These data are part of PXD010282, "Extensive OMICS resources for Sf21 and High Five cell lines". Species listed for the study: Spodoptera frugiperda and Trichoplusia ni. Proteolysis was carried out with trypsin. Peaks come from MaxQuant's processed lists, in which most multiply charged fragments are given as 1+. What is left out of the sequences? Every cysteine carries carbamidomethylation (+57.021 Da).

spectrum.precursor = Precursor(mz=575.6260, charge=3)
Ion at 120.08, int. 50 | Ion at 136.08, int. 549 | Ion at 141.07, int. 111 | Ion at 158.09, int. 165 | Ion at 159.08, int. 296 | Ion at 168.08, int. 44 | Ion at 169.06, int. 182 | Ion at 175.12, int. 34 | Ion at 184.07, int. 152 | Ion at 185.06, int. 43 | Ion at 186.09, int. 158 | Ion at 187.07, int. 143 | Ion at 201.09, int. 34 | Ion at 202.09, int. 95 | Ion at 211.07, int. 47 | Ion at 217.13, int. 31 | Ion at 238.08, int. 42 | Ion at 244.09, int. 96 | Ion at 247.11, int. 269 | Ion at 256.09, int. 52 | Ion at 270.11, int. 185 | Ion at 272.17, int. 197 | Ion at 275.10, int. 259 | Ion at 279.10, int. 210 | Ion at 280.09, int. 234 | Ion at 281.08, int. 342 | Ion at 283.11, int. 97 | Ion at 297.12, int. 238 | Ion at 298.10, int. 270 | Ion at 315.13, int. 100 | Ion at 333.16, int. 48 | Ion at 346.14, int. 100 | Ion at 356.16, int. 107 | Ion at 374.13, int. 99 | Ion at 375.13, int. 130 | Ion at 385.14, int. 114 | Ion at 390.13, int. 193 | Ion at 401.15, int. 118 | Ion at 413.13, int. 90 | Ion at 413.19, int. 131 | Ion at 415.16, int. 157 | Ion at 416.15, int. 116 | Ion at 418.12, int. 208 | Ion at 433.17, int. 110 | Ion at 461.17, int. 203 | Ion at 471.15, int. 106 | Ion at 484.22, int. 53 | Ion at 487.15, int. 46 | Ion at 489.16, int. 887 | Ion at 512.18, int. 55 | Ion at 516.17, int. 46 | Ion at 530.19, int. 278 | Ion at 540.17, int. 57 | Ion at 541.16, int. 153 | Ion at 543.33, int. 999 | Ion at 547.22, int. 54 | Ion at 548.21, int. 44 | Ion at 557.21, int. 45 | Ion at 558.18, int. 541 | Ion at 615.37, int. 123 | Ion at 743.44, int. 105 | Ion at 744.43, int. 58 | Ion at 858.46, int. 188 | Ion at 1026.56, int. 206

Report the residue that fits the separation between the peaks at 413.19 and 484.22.
The observed gap, 71.03, agrees with the residue mass of alanine (A), 71.04.

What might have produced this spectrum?
(-17.03)-QMLGATNPADSLPGTIR
Estimated confidence: very high

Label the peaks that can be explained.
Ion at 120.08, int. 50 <unknown> | Ion at 136.08, int. 549 <unknown> | Ion at 141.07, int. 111 <unknown> | Ion at 158.09, int. 165 <y1-NH3> | Ion at 159.08, int. 296 <unknown> | Ion at 168.08, int. 44 <unknown> | Ion at 169.06, int. 182 <unknown> | Ion at 175.12, int. 34 <y1> | Ion at 184.07, int. 152 <unknown> | Ion at 185.06, int. 43 <unknown> | Ion at 186.09, int. 158 <unknown> | Ion at 187.07, int. 143 <unknown> | Ion at 201.09, int. 34 <unknown> | Ion at 202.09, int. 95 <unknown> | Ion at 211.07, int. 47 <unknown> | Ion at 217.13, int. 31 <unknown> | Ion at 238.08, int. 42 <unknown> | Ion at 244.09, int. 96 <unknown> | Ion at 247.11, int. 269 <unknown> | Ion at 256.09, int. 52 <unknown> | Ion at 270.11, int. 185 <unknown> | Ion at 272.17, int. 197 <y5++> | Ion at 275.10, int. 259 <unknown> | Ion at 279.10, int. 210 <unknown> | Ion at 280.09, int. 234 <unknown> | Ion at 281.08, int. 342 <unknown> | Ion at 283.11, int. 97 <unknown> | Ion at 297.12, int. 238 <unknown> | Ion at 298.10, int. 270 <unknown> | Ion at 315.13, int. 100 <unknown> | Ion at 333.16, int. 48 <unknown> | Ion at 346.14, int. 100 <unknown> | Ion at 356.16, int. 107 <b3> | Ion at 374.13, int. 99 <unknown> | Ion at 375.13, int. 130 <unknown> | Ion at 385.14, int. 114 <unknown> | Ion at 390.13, int. 193 <unknown> | Ion at 401.15, int. 118 <unknown> | Ion at 413.13, int. 90 <unknown> | Ion at 413.19, int. 131 <b4> | Ion at 415.16, int. 157 <unknown> | Ion at 416.15, int. 116 <unknown> | Ion at 418.12, int. 208 <unknown> | Ion at 433.17, int. 110 <unknown> | Ion at 461.17, int. 203 <unknown> | Ion at 471.15, int. 106 <unknown> | Ion at 484.22, int. 53 <b5> | Ion at 487.15, int. 46 <unknown> | Ion at 489.16, int. 887 <unknown> | Ion at 512.18, int. 55 <unknown> | Ion at 516.17, int. 46 <unknown> | Ion at 530.19, int. 278 <unknown> | Ion at 540.17, int. 57 <unknown> | Ion at 541.16, int. 153 <unknown> | Ion at 543.33, int. 999 <y5> | Ion at 547.22, int. 54 <unknown> | Ion at 548.21, int. 44 <unknown> | Ion at 557.21, int. 45 <unknown> | Ion at 558.18, int. 541 <unknown> | Ion at 615.37, int. 123 <unknown> | Ion at 743.44, int. 105 <y7> | Ion at 744.43, int. 58 <unknown> | Ion at 858.46, int. 188 <y8> | Ion at 1026.56, int. 206 <y10>

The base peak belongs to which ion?
The ion y5 gives the peak at m/z 543.33; it corresponds to the last 5 residues (PGTIR), charge 1+.